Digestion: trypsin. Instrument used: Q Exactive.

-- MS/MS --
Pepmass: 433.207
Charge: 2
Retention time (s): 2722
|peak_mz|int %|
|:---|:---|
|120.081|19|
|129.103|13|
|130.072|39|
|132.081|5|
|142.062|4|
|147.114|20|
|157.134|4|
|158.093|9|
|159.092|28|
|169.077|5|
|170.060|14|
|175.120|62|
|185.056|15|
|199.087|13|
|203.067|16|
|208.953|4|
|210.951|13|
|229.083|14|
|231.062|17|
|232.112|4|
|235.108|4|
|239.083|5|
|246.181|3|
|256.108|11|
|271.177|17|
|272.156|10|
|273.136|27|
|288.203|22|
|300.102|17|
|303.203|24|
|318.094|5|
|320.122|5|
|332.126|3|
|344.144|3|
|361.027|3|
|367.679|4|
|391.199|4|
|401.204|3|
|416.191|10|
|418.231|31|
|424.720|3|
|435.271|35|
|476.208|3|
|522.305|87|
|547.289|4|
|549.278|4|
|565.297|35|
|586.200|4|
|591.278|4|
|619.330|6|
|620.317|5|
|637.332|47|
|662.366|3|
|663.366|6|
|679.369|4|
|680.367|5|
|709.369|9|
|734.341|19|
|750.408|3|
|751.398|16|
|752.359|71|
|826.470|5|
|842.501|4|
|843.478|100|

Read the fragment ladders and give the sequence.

The precursor has m/z 433.207 and charge 2+, which gives a neutral mass of 864.399 Da.

y series read C-terminus first; origin at water plus a proton (19.018):
y1 175.120: +156.102 = R
y2 288.203: +113.083 = L/I
y3 435.271: +147.068 = F
y4 522.305: +87.034 = S
y5 637.332: +115.027 = D
y6 752.359: +115.027 = D
From the final y ion to the whole peptide (MH+): 113.05 = A with the terminal +42.01

The matching peptide is (+42.01)-ADDSFIR; 864.398 Da is its calculated mass. These steps cannot tell L from I.

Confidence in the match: high, 99%
Assigned peaks: Imm-F = 120.08 | y1-NH3 = 158.09 | y1 = 175.12 | internal-DS-H2O = 185.06 | internal-DS = 203.07 | b2 = 229.08 | internal-DD = 231.06 | internal-SF = 235.11 | y2-NH3 = 271.18 | y2 = 288.20 | internal-DDS = 318.09 | y6-H2O^2 = 367.68 | y3 = 435.27 | y4 = 522.31 | y5 = 637.33 | y6 = 752.36